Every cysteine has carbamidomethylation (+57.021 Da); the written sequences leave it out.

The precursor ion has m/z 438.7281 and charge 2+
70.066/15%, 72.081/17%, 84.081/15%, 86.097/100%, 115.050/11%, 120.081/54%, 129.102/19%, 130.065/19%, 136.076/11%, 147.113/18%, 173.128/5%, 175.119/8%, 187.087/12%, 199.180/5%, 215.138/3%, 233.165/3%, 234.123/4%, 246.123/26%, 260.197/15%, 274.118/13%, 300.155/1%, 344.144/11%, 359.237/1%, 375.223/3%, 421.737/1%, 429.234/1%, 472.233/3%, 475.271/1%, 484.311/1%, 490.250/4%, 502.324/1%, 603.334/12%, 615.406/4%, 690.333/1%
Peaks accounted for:
y1	147.113
y2	260.197
y3	375.223
y4	490.250
y5	603.334
b2	274.118
y1-H2O	129.102
a2	246.123
internal LDN[Deamidated]	344.144
Imm-K-NH3	84.081
Imm-L/I	86.097
Sequence: SWLDN[Deamidated]LK, 99%
Chemical formula: C40H61N9O13; Calculated mass: 875.4389 Da; Precursor error: +3.1 ppm; Intensity explained: 56%

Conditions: Protein cleavage by trypsin. MS/MS acquired on Q Exactive HF.